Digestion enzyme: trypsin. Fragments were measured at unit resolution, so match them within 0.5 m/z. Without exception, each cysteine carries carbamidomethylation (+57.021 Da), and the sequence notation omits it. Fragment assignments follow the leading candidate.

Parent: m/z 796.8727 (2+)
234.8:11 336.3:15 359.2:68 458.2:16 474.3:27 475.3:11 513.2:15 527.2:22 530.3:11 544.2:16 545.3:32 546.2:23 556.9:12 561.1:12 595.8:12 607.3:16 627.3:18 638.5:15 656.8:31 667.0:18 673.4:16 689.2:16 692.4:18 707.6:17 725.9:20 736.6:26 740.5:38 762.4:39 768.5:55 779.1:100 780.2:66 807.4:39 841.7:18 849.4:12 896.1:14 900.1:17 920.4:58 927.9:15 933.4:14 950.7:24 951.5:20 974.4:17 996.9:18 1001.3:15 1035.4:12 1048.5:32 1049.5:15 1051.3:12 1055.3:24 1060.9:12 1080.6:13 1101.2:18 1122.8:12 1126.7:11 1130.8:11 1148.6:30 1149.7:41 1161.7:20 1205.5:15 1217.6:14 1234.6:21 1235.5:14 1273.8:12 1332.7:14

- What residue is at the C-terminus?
  Arginine, symbol R.

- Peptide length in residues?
  It contains 14 residues.

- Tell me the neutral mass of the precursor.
  Applying (m/z − 1.00728) × 2 yields 1591.731 Da.

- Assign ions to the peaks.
  359.2 y(3) +PSR, 474.3 y(4) +D, 692.4 y(6) +FA, 807.4 y(7) +D, 920.4 y(8) +I, 1161.7 y(10) +LQ, 638.5 y(11)^2+ +N, 1332.7 y(12) +G, 667.0 y(12)^2+, 740.5 y(13)^2+ +M(ox), 673.4 b(6), 1234.6 b(11), 527.2 b(5)-H2O, 1217.6 b(11)-NH3, 545.3 y(5) or b(5), 1048.5 y(9) or b(9), 475.3 y(4) iso1, 1235.5 b(11) iso1

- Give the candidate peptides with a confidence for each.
  (ac)-AM(ox)GNLQIDFADPSR, probable

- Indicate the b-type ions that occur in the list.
  b6 and b11.